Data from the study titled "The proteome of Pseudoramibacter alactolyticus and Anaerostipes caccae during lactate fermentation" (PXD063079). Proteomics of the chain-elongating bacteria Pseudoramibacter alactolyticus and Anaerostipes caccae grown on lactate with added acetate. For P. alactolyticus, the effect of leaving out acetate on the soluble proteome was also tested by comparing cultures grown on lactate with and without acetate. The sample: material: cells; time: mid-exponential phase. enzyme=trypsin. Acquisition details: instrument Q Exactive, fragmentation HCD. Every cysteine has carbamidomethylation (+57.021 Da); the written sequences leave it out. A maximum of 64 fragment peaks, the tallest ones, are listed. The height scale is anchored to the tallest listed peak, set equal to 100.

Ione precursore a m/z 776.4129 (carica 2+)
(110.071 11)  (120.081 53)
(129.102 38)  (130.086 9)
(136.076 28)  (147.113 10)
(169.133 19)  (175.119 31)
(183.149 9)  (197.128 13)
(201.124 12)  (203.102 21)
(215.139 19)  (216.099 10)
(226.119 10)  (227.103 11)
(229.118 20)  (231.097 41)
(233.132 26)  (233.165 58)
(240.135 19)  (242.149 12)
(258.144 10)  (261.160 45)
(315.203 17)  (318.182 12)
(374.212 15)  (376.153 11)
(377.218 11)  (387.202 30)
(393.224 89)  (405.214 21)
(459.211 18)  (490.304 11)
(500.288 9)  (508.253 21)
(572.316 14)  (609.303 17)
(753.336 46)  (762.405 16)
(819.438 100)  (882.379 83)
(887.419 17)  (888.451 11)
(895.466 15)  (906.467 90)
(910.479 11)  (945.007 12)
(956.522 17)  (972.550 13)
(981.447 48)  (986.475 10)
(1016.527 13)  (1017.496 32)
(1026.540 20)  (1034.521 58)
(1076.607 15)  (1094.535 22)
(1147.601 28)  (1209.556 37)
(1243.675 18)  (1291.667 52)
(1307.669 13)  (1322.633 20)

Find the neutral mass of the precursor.
Computed: 1550.811 Da. Method: (m/z − 1.00728) × 2.

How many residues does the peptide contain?
Residues: 14.

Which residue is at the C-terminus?
R = arginine.

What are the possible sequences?
FLGSIQSPITN(deam)FAR
Reliability: very high, 99%

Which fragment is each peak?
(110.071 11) [?]  (120.081 53) [Imm-F]
(129.102 38) [?]  (130.086 9) [?]
(136.076 28) [?]  (147.113 10) [?]
(169.133 19) [?]  (175.119 31) [y1]
(183.149 9) [?]  (197.128 13) [internal-IT-18]
(201.124 12) [internal-SI]  (203.102 21) [?]
(215.139 19) [internal-IT]  (216.099 10) [internal-QS]
(226.119 10) [?]  (227.103 11) [?]
(229.118 20) [?]  (231.097 41) [?]
(233.132 26) [?]  (233.165 58) [a2]
(240.135 19) [internal-LGS-18]  (242.149 12) [internal-IQ]
(258.144 10) [internal-LGS]  (261.160 45) [b2]
(315.203 17) [?]  (318.182 12) [b3]
(374.212 15) [?]  (376.153 11) [?]
(377.218 11) [a4]  (387.202 30) [b4-18]
(393.224 89) [y3]  (405.214 21) [b4]
(459.211 18) [?]  (490.304 11) [?]
(500.288 9) [b5-18]  (508.253 21) [y4]
(572.316 14) [?]  (609.303 17) [y5]
(753.336 46) [?]  (762.405 16) [?]
(819.438 100) [y7]  (882.379 83) [?]
(887.419 17) [?]  (888.451 11) [y8-18]
(895.466 15) [?]  (906.467 90) [y8]
(910.479 11) [?]  (945.007 12) [?]
(956.522 17) [?]  (972.550 13) [?]
(981.447 48) [?]  (986.475 10) [?]
(1016.527 13) [y9-18]  (1017.496 32) [y9-17]
(1026.540 20) [?]  (1034.521 58) [y9]
(1076.607 15) [?]  (1094.535 22) [?]
(1147.601 28) [y10]  (1209.556 37) [?]
(1243.675 18) [?]  (1291.667 52) [y12]
(1307.669 13) [?]  (1322.633 20) [?]

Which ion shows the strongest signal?
m/z 819.438: y7, the last 7 residues (PITNFAR), charge 1+.